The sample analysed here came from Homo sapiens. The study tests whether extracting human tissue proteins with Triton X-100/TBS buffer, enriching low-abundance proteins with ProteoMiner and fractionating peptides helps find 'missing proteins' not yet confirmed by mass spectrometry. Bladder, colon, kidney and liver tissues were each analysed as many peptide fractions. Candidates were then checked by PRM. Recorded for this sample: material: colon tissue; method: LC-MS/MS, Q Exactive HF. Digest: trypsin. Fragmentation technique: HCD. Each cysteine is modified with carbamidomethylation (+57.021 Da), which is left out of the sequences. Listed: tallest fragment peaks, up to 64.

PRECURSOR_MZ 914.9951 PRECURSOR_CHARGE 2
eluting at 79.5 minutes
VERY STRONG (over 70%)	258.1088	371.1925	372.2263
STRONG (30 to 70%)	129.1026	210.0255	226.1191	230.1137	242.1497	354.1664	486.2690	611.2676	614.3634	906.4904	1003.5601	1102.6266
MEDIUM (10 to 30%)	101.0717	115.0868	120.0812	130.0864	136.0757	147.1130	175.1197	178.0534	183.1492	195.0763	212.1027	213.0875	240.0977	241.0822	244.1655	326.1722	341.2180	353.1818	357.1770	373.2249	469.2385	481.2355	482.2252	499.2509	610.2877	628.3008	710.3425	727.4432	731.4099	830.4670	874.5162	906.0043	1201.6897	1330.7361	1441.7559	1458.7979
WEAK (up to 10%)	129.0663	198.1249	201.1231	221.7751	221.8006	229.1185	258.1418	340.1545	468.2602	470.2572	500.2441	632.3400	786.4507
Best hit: QELQEVVEFLKNPQK (near certain)
Modifications: none; Chemical formula: C82H133N21O26; Precursor mass error: +1.4 ppm; Explained intensity: 80%; Cleavages seen: 12 of 14; Species: Homo sapiens; Neutral mass: 1827.976 Da; Order not fixed by the main ion series: Q1-E2, P13-Q14
Labelled peaks: b2 (258.1088) | y3 (372.2263) | b3 (371.1925) | y4 (486.2690) | y1-H2O (129.1026) | b5-NH3 (611.2676) | y9 (1102.6266) | a2 (230.1137) | y8 (1003.5601) | internal LQ (242.1497) | b3-NH3 (354.1664) | precursor-NH3++ (906.4904) | internal PQ (226.1191) | y5 (614.3634) | b4-NH3 (482.2252) | b2-H2O (240.0977) | a1 (101.0717) | y10 (1201.6897) | y7 (874.5162) | imm F (120.0812) | y11 (1330.7361) | b3-H2O (353.1818) | b2-NH3 (241.0822) | y1 (147.1130) | b5-H2O (610.2877) | internal QEV (357.1770) | y6 (727.4432) | b6-NH3 (710.3425) | b4-H2O (481.2355) | internal NP (212.1027) | y4-NH3 (469.2385) | y12 (1458.7979) | y12-NH3 (1441.7559) | b5 (628.3008) | b4 (499.2509) | y1-NH3 (130.0864) | y4-H2O (468.2602) | y2-NH3 (258.1418) | internal EV-CO (201.1231) | y13++ (786.4507) | internal EV (229.1185) | internal PQ-CO (198.1249)